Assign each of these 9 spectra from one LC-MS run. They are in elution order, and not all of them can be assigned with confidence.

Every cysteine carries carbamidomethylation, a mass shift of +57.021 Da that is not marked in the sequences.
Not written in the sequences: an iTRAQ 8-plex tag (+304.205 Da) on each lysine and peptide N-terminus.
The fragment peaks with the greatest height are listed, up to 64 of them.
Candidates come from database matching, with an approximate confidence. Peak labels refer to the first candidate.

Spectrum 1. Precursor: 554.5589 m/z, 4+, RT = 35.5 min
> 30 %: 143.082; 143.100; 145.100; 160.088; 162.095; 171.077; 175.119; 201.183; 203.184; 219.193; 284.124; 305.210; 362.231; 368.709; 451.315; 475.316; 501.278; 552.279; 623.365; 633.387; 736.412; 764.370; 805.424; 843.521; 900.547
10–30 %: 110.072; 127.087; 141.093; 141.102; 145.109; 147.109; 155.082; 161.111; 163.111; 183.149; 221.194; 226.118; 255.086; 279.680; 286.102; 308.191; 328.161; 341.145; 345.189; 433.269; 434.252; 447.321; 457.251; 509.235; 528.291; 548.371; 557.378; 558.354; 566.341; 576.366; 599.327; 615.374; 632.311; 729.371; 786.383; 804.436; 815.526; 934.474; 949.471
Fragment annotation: 451.32 is y1; 566.34 is y2; 623.37 is y3; 736.41 is y4; 368.71 is y4++; 362.23 is b1; 475.32 is b2; 576.37 is b3; 633.39 is b4; 843.52 is b6; 900.55 is b7; 558.35 is b3-H2O; 615.37 is b4-H2O; 447.32 is a2; 548.37 is a3; 815.53 is a6; 226.12 is GPA internal; 284.12 is GP(+15.99)P(+15.99) internal; 286.10 is P(+15.99)GD internal; 341.15 is GP(+15.99)P(+15.99)G internal; 509.24 is P(+15.99)P(+15.99)GPAG internal; 305.21 is cleaved tag
Interpretation: GLTGPIGP(+15.99)P(+15.99)GPAGAP(+15.99)GDK
Confidence: 35%
Other candidates: GLTGPIGPP(+15.99)GP(+15.99)AGAP(+15.99)GDK (prob. 35%); something unlisted (prob. 30%)
These differ only in where the modification sits.

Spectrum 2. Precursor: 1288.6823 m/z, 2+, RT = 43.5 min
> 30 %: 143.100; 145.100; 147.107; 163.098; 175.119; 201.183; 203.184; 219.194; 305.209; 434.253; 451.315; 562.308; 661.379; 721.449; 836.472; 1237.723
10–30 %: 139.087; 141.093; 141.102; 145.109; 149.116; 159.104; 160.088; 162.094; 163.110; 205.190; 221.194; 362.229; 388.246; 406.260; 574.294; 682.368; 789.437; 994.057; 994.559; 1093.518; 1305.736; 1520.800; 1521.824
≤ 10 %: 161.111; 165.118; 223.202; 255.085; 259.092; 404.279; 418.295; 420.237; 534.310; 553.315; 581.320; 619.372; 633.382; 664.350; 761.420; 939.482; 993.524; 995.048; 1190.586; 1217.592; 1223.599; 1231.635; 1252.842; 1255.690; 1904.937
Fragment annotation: 451.32 is y1; 721.45 is y4; 836.47 is y5; 434.25 is b1; 562.31 is b2; 661.38 is b3; 789.44 is b4; 1093.52 is b7; 406.26 is a1; 633.38 is a3; 305.21 is cleaved tag
Interpretation: EQVQSCGPPPELLN(+0.98)GNVK with an M+1 precursor
Confidence: 80%
Other candidates: something unlisted (prob. 20%)

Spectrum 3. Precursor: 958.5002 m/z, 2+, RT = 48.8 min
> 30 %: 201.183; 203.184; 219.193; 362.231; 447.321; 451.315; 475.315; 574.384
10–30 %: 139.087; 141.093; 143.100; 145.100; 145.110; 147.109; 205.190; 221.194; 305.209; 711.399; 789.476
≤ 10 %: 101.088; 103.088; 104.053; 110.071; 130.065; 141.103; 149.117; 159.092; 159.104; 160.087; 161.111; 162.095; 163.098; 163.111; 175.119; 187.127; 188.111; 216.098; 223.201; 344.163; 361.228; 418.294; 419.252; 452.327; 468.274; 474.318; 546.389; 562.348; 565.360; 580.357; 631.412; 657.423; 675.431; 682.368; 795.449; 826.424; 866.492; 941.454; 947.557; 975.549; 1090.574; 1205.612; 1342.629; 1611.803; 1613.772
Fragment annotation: 451.32 is y1; 580.36 is y2; 711.40 is y3; 826.42 is y4; 941.45 is y5; 1342.63 is y8; 362.23 is b1; 475.32 is b2; 574.38 is b3; 675.43 is b4; 789.48 is b5; 975.55 is b6; 1090.57 is b7; 1205.61 is b8; 562.35 is y2-H2O; 657.42 is b4-H2O; 447.32 is a2; 546.39 is a3; 947.56 is a6; 216.10 is TN internal; 104.05 is immonium M; 159.09 is immonium W; 305.21 is cleaved tag
Interpretation: GIVTNWDDMEK
Confidence: 99%
Mods: only the fixed ones

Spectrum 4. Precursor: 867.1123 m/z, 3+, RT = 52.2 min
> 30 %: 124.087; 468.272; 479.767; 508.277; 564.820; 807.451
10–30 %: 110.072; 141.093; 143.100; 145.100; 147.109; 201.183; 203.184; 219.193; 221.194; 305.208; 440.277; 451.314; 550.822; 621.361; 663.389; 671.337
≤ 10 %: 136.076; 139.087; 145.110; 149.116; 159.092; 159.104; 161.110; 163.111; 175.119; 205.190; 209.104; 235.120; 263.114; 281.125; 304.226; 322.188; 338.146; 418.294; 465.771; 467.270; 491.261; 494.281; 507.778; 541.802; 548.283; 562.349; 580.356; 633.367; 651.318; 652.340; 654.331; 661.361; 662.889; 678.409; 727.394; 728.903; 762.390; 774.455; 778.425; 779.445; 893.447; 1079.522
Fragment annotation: none made
Interpretation: not identified

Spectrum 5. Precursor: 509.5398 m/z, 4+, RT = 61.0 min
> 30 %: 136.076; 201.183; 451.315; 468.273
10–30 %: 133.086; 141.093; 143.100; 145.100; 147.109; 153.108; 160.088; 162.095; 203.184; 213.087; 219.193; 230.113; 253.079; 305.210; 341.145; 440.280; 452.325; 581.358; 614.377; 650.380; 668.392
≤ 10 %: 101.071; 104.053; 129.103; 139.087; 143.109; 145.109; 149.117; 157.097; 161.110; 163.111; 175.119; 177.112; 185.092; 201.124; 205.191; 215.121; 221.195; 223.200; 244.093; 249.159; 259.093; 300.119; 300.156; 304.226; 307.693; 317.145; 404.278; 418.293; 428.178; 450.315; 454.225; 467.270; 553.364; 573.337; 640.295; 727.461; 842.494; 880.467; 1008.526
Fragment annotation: 451.32 is y1; 614.38 is y2; 307.69 is y2++; 727.46 is y3; 842.49 is y4; 468.27 is b1; 581.36 is b2; 668.39 is b3; 880.47 is b5; 1008.53 is b6; 650.38 is b3-H2O; 440.28 is a1; 553.36 is a2; 157.10 is SP-CO internal; 185.09 is SP internal; 201.12 is IS internal; 213.09 is PD internal; 244.09 is DQ internal; 300.12 is SPD internal; 300.16 is LAD internal; 341.15 is PDQ internal; 428.18 is SPDQ internal; 454.23 is PDQL internal; 101.07 is immonium Q; 136.08 is immonium Y; 305.21 is cleaved tag
Interpretation: YISPDQLADLYK with an M+1 precursor
Confidence: 99%
Mods: only the fixed ones

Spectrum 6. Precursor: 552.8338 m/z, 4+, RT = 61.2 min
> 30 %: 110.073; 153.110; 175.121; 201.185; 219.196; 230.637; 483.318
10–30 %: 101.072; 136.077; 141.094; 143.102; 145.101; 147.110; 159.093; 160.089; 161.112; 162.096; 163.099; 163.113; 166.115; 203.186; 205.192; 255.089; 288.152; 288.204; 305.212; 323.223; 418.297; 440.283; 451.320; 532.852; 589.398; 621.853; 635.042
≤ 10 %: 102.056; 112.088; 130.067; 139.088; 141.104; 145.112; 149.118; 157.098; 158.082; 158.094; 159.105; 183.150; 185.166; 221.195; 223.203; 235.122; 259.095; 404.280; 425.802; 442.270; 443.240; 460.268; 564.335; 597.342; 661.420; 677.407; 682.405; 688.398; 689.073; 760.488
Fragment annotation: 175.12 is y1; 166.12 is y2++; 460.27 is y3; 230.64 is y3++; 288.15 is y4++; 621.85 is y10++; 597.34 is y12+++; 418.30 is b1; 425.80 is b2++; 483.32 is b3++; 532.85 is b4++; 589.40 is b5++; 158.09 is y1-NH3; 443.24 is y3-NH3; 101.07 is immonium Q; 102.06 is immonium E; 112.09 is immonium R-NH3
Interpretation: LKDVLLQVDDERR with an M+1 precursor
Confidence: 90%
Mods: only the fixed ones

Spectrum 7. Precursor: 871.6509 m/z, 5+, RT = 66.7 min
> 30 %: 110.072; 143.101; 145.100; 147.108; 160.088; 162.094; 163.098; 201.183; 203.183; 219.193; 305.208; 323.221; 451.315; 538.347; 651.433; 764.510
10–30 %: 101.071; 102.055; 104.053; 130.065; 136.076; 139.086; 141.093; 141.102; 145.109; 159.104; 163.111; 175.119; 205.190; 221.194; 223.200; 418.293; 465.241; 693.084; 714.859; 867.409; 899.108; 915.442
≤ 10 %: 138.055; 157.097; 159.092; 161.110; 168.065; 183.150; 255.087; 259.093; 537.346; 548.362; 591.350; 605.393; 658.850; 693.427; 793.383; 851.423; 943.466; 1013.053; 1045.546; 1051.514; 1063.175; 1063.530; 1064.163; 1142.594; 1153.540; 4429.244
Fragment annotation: 451.32 is y1; 538.35 is y2; 651.43 is y3; 764.51 is y4; 714.86 is b7++; 851.42 is b9++; 915.44 is b10++; 867.41 is b17+++; 101.07 is immonium Q; 102.06 is immonium E; 104.05 is immonium M; 110.07 is immonium H; 305.21 is cleaved tag
Interpretation: KEAESCDCLQGFQLTHSLGGGTGSGMGTLLISK with an M+2 precursor
Confidence: 25%
Other candidates: KEAESCDCLQGFQLTHSLGGGTGSGMGTLLLSK with an M+2 precursor (prob. 25%); KEAESCDCLQGFQ(+0.98)LTHSLGGGTGSGMGTLLISK with an M+1 precursor (prob. 5%); something unlisted (prob. 45%)

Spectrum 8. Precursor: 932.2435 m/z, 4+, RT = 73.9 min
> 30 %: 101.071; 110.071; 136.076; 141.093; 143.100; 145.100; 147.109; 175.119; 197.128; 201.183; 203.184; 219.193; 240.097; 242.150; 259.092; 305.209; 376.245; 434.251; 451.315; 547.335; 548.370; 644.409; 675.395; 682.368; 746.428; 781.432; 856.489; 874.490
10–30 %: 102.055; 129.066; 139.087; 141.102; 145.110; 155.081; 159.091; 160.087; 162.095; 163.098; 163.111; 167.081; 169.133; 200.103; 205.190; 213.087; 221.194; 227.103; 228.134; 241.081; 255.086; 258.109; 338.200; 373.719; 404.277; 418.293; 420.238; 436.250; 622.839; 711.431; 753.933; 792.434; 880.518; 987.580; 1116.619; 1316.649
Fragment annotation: 175.12 is y1; 644.41 is y6; 856.49 is y8; 753.93 is y11++; 434.25 is b1; 547.34 is b2; 675.40 is b3; 746.43 is b4; 874.49 is b5; 987.58 is b6; 420.24 is y8-NH3++; 101.07 is immonium Q; 102.06 is immonium E
Interpretation: ELQAQLQEQQVQVEM(+15.99)DMSKPDLTAALR with an M+2 precursor
Confidence: 75%
Other candidates: ELQAQLQEQQVQVEMDM(+15.99)SKPDLTAALR with an M+2 precursor (prob. 5%); something unlisted (prob. 20%)
These differ only in where the modification sits.

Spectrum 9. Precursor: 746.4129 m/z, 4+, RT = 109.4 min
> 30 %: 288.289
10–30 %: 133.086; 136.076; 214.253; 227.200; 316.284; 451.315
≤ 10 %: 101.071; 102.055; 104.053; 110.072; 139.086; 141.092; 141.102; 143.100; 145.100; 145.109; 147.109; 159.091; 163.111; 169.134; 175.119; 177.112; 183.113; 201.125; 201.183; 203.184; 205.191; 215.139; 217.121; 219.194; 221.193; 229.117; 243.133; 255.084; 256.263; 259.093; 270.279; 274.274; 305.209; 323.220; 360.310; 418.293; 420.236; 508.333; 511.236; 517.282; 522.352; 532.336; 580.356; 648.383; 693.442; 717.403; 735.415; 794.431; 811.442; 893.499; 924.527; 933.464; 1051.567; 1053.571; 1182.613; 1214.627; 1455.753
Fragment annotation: 451.32 is y1; 580.36 is y2; 693.44 is y3; 418.29 is b1; 532.34 is b2; 794.43 is b4; 893.50 is b5; 1051.57 is b7; 1214.63 is b8; 102.06 is immonium E; 136.08 is immonium Y; 305.21 is cleaved tag
Interpretation: INFDVTGYIVGAN(+0.98)IETYLLEK with an M+1 precursor
Confidence: 70%
Other candidates: INFDVTGYIVGANIETYLLEK with an M+2 precursor (prob. 20%)
Deamidation and a 13C precursor both add about 1 Da.

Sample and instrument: The sample was prepared from Homo sapiens. Conditions of this sample: material: uterosacral ligament connective tissue. Protein digestion was performed with trypsin. The mass spectrometer was Q Exactive.